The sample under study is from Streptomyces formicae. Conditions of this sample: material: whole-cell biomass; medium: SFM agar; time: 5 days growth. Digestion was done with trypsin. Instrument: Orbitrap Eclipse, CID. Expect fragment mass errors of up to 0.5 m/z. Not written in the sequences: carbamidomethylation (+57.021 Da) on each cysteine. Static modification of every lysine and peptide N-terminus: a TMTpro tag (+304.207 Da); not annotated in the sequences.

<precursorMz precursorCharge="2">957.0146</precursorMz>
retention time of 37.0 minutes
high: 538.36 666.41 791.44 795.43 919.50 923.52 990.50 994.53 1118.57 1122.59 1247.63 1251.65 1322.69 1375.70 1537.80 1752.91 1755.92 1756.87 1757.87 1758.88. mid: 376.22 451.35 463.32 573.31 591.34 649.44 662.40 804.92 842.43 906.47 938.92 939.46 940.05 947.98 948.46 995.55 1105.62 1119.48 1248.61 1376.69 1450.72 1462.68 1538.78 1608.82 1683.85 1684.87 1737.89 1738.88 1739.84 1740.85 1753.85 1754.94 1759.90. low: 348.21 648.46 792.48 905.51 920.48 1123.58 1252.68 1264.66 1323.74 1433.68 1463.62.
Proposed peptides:
1. ASQAEQAQEQSK (secure)
Mods: only the fixed ones
Explained intensity: 63%
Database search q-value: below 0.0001
From protein: Small hydrophilic protein (KY5_2041, A0A291Q5R5)
Species: Streptomyces formicae
Matched peaks: b9 = 1247.63, y11 = 1537.80, b5 = 791.44, b6 = 919.50, b10 = 1375.70, y6 = 994.53, y7 = 1122.59, y9 = 1322.69, b8 = 1118.57, y4 = 795.43, b7 = 990.50, y2 = 538.36, y5 = 923.52, y3 = 666.41, y8 = 1251.65, b11 = 1462.68, b3 = 591.34, b4 = 662.40, y1 = 451.35, b1 = 376.22, y7-NH3 = 1105.62, y10 = 1450.72, y3-NH3 = 649.44, parent-H2O 2+ = 947.98, y5-NH3 = 906.47, b2 = 463.32, y11 isotope = 1538.78, y6 isotope = 995.55, b10 isotope = 1376.69, b8 isotope = 1119.48, b9 isotope = 1248.61, b3-H2O = 573.31, b5 isotope = 792.48, y9 isotope = 1323.74, y7 isotope = 1123.58, y3-H2O = 648.46, b6 isotope = 920.48, y10-NH3 = 1433.68, y8 isotope = 1252.68, b11 isotope = 1463.62, y5-H2O = 905.51, a1 = 348.21